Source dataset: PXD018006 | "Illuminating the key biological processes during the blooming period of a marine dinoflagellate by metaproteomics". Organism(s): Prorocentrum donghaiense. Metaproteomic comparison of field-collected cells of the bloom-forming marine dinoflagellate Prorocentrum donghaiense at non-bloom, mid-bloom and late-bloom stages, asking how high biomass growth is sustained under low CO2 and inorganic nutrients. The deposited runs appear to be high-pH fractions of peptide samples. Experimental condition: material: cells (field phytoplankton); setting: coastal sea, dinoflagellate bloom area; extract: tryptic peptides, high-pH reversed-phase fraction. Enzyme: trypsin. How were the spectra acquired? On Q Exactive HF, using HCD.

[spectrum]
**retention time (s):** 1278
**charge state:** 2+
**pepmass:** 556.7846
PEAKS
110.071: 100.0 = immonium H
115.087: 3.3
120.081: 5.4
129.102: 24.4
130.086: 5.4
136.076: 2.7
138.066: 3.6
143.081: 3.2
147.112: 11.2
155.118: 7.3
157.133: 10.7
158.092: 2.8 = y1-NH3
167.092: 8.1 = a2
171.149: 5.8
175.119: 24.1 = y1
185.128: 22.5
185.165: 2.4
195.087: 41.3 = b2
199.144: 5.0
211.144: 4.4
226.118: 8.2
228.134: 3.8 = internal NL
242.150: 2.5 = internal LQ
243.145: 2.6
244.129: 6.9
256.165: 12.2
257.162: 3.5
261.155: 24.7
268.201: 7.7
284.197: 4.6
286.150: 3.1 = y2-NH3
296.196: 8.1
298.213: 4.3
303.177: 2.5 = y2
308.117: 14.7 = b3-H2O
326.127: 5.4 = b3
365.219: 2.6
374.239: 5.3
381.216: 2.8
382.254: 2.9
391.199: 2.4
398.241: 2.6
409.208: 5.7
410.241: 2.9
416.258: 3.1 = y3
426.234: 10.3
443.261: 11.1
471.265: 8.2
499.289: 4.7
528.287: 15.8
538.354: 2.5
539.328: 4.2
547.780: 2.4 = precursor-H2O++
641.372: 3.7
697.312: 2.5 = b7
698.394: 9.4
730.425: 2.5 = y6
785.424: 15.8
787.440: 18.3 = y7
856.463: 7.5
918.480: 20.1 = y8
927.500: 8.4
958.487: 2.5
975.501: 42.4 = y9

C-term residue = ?
R (arginine).

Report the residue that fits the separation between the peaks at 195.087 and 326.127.
The peaks are 131.040 apart, matching methionine (M) with residue mass 131.040.

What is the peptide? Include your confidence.
  HGMGSNLLQR (99%)

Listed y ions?
y1, y2, y3, y6, y7, y8 and y9.

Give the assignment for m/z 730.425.
The peak at m/z 730.425 comes from y6, that is, the last 6 residues (SNLLQR), charge 1+.

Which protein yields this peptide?
RNA-directed RNA polymerase (PCOR1329_LOCUS20745, A0ABN9RK49, Prorocentrum cordatum), residues 55 to 64.

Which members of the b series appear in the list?
b2, b3 and b7.